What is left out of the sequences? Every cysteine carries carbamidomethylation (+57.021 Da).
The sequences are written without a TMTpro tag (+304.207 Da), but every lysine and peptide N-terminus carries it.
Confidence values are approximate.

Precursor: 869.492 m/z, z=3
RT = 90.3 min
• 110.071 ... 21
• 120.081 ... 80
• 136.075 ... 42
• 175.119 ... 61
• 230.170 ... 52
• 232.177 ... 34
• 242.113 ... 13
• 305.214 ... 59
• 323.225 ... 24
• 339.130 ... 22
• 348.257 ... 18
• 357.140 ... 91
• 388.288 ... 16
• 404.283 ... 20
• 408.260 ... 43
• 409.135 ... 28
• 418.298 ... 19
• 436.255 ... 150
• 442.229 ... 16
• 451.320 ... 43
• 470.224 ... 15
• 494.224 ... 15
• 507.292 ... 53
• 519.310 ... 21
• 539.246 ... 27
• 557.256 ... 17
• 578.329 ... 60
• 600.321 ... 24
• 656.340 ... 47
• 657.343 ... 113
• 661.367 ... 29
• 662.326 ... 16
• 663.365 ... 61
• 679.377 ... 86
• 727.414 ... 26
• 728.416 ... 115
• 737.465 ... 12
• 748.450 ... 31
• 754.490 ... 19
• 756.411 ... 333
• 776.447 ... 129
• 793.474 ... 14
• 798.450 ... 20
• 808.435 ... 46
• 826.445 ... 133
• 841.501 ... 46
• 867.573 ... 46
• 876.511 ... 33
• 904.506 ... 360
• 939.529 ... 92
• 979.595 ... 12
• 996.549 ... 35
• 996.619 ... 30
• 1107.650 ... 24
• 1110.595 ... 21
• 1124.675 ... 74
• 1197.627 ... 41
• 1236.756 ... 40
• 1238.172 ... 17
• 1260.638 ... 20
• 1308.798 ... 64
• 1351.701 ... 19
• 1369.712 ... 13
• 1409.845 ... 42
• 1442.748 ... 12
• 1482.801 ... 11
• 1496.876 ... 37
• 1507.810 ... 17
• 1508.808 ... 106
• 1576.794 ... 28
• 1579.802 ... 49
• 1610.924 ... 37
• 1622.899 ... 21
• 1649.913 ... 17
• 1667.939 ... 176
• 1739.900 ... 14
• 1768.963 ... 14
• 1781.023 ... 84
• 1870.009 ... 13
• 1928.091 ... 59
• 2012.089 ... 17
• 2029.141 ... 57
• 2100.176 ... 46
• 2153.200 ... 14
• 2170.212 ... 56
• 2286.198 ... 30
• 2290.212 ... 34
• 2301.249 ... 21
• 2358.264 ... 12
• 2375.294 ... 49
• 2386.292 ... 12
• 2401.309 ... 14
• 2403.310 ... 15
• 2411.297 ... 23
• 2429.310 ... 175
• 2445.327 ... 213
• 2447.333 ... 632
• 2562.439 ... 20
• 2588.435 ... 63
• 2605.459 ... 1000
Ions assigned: y1 +R = 175.12, y3 +FK = 754.49, y4 +L = 867.57, y5 +E = 996.62, y6 +Q = 1124.68, y8 +AI = 1308.80, y9 +T = 1409.85, y10 +S = 1496.88, y11 +N = 1610.92, y12 +G = 1667.94, y13 +I = 1781.02, y14 +F = 1928.09, y15 +T = 2029.14, y16 +A = 2100.18, b1 +M = 436.26, b2 +A = 507.29, b3 +A = 578.33, b4 +T = 679.38, b5 +F = 826.45, b6 +I = 939.53, b7 +G = 996.55, b8 +N = 1110.60, b9 +S = 1197.63, b11 +TA = 1369.71, b12 +I = 1482.80, b14 +QE = 1739.90, y3-NH3 = 737.47, y5-NH3 = 979.60, y6-NH3 = 1107.65, y17-H2O = 2153.20, b4-H2O = 661.37, b5-H2O = 808.44, b11-H2O = 1351.70, a1 = 408.26, a5 = 798.45, internal-AIQE = 442.23, F immonium = 120.08, tag ion = 305.21
Matches:
  MAATFIGNSTAIQELFKR: 99%
PTMs: only the fixed ones
Elemental formula: C105[13C]14H194N26[15N]4O32S
Cleavages seen: 16 of 17
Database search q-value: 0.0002
From protein: Tubulin beta chain (Tubb4a, A6KQR9)
Taxon: Rattus norvegicus
Residues whose order the peaks leave open: F16-K17

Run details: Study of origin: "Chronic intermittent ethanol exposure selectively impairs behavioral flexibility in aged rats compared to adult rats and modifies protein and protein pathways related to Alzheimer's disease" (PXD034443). Material from Rattus norvegicus was analysed. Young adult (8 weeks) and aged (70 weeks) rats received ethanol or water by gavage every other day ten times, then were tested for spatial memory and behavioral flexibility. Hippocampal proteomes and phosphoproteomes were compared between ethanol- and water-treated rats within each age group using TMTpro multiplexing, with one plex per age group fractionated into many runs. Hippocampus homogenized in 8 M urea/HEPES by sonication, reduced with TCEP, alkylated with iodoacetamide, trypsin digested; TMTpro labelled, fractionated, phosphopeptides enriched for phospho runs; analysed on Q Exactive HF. Recorded for this sample: material: hippocampus; time: aged (70 weeks old at start); tmt mix: ethanol gavage and water gavage rats; fraction: 24. The sample was digested using trypsin. Run on Q Exactive HF.